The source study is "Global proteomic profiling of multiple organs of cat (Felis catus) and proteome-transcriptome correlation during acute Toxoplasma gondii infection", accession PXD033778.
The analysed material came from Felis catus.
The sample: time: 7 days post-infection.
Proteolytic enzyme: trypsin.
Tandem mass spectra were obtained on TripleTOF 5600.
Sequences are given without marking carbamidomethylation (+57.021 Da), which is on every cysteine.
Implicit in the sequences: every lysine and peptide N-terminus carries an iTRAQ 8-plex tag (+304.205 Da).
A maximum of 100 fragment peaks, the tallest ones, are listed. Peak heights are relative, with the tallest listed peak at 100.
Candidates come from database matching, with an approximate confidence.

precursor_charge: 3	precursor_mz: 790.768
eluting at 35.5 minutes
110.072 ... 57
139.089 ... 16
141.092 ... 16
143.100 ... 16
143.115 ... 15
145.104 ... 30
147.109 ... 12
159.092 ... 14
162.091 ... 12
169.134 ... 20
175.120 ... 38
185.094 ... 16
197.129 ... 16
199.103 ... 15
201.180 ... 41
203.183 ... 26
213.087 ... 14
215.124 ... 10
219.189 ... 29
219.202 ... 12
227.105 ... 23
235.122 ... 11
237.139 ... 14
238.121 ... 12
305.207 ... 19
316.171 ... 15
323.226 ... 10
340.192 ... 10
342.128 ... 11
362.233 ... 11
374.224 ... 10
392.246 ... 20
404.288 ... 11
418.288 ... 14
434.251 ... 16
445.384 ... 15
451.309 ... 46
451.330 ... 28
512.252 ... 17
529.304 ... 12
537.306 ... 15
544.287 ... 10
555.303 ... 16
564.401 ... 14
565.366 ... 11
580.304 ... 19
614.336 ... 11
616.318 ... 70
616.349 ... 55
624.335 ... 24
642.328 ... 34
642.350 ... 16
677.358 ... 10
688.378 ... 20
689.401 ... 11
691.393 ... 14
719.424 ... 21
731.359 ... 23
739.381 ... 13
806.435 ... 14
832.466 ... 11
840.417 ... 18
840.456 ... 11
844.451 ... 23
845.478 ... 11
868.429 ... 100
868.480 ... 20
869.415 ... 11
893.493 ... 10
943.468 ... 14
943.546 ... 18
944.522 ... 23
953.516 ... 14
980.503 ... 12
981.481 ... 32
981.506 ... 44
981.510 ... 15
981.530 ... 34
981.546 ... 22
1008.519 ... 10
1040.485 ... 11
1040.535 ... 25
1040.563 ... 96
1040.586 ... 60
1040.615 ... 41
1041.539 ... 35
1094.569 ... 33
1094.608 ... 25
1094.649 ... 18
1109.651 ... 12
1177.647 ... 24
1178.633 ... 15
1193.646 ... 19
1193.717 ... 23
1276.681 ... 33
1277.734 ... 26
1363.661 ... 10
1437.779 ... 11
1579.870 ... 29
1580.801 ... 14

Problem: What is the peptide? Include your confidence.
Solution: SYSPELIVHPVLDSPSAVR, very high, 99%

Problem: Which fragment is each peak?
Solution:
868.429 b5
1040.563 y10
110.072 immonium H
616.349 y6
175.120 y1
981.530 y18-NH3^2
1276.681 y12
1094.608 b7
624.335 b3-H2O
1177.647 y11
844.451 y8
731.359 y7
392.246 b1
580.304 y11-H2O^2
1193.646 b8
642.350 b3
555.303 b2
981.510 b6
537.306 b2-H2O
953.516 a6
739.381 b4
529.304 y5
614.336 a3

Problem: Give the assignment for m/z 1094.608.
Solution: m/z 1094.608 is labelled b7, which refers to the first 7 residues (SYSPELI), charge 1+.

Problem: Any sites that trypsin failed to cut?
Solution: The peptide contains none.

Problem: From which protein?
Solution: ATP-dependent (S)-NAD(P)H-hydrate dehydratase (CARKD, A0ABI7WH67), residues 140 to 158.

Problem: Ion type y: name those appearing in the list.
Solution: y1, y5, y6, y7, y8, y10, y11 and y12.